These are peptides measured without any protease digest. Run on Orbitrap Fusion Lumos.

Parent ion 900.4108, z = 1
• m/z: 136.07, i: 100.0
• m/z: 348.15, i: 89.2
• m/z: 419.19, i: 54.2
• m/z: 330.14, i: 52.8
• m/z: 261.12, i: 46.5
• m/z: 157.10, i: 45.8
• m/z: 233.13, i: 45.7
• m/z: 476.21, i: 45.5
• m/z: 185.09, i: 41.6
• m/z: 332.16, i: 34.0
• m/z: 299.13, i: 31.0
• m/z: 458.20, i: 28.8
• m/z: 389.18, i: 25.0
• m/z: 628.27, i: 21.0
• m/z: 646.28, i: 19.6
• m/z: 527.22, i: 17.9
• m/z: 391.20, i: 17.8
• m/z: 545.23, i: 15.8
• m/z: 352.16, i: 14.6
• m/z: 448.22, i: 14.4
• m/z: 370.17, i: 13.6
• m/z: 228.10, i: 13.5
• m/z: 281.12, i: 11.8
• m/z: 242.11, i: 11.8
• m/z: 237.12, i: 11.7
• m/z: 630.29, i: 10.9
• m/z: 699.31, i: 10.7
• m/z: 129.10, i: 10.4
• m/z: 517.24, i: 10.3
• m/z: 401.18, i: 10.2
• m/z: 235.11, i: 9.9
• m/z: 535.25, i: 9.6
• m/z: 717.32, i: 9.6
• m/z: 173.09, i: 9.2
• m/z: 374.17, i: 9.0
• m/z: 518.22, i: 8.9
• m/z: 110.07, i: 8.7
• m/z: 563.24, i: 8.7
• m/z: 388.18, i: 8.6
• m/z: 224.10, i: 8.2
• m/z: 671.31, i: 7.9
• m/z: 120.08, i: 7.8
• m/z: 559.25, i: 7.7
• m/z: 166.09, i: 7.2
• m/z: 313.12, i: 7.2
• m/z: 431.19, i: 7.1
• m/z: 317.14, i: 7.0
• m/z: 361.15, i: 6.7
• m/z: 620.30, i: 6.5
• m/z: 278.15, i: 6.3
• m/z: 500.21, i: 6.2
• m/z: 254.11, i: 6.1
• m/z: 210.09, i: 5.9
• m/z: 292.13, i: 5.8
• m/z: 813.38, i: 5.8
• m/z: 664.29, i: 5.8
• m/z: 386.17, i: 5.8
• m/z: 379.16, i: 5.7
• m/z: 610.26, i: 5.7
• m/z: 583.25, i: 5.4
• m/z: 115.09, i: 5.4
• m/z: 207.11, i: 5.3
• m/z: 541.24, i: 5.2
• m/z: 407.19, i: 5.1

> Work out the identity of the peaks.
166.09 [y1 +F], 237.12 [y2 +A], 813.38 [y8], 185.09 [b2 +SP], 348.15 [b3 +Y], 419.19 [b4 +A], 476.21 [b5 +G], 563.24 [b6 +S], 664.29 [b7 +T], 407.19 [y4-H2O], 535.25 [y6-H2O], 401.18 [b4-H2O], 458.20 [b5-H2O], 545.23 [b6-H2O], 646.28 [b7-H2O], 717.32 [b8-H2O], 157.10 [a2], 391.20 [a4], 448.22 [a5], 173.09 [internal TA], 207.11 [internal YA-CO], 233.13 [internal PY-CO], 235.11 [internal YA], 261.12 [internal PY], 292.13 [internal YAG], 317.14 [internal AGST], 332.16 [internal PYA], 379.16 [internal YAGS], 389.18 [internal PYAG], 120.08 [imm. F], 136.07 [imm. Y]

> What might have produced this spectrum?
SPYAGSTAF, 0.99